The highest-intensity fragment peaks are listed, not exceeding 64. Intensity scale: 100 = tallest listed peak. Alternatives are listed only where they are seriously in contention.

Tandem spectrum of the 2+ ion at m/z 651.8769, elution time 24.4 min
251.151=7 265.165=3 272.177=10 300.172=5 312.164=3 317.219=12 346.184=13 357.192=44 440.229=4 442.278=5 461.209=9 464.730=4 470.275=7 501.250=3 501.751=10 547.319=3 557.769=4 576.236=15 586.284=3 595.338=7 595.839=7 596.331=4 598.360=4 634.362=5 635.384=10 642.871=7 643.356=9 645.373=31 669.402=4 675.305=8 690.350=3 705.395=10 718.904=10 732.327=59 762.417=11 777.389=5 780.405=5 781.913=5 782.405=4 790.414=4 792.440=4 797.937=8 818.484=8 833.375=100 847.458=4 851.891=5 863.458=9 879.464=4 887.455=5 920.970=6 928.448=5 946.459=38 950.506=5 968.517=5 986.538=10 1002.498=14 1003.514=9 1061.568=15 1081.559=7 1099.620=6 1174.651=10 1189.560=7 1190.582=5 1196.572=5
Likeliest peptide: KLNEIAMSVIGK (confidence 0.99)
Chemical formula: C57H103N15O17S
Monoisotopic mass: 1301.7377 Da
Bonds covered: 7 of 11
Organism: Myxococcus xanthus
Order not fixed by the main ion series: N3-E4, M7-V9, G11-K12
Assignments:
317.22 → y3
634.36 → y6
705.40 → y7
818.48 → y8
1061.57 → y10
1174.65 → y11
598.36 → b5
669.40 → b6
986.54 → b9
1099.62 → b10
968.52 → b9-H2O
642.87 → parent-H2O(2+)
Likely co-fragmented peptide: LGWLTGVDDNGR, charge 2, m/z 651.83; its peaks: y3 346.18, b3 357.19, y4 461.21, b4 470.28, y5 576.24, y6 675.31, y7 732.33, y8 833.38, y9 946.46, y11 1189.56

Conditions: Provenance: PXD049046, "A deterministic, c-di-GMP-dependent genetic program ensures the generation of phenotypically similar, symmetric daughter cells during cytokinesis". The sample was prepared from Myxococcus xanthus. Cells with biotin 100 µM and cephalexin 35 µg/ml for 4 h; RIPA lysis, streptavidin bead enrichment, on-bead trypsin digest, C18 desalting; nanoLC C18 40 min gradient, Orbitrap Exploris 480, data-dependent acquisition. Recorded for this sample: material: cells; treatment: biotin 100 µM and cephalexin 35 µg/ml; time: 4 h; medium: 1% CTT liquid medium; extract: streptavidin enrichment of biotinylated proteins, on-bead tryptic digest. Protease used: trypsin. The spectra come from Orbitrap Exploris 480, and fragmentation was by HCD.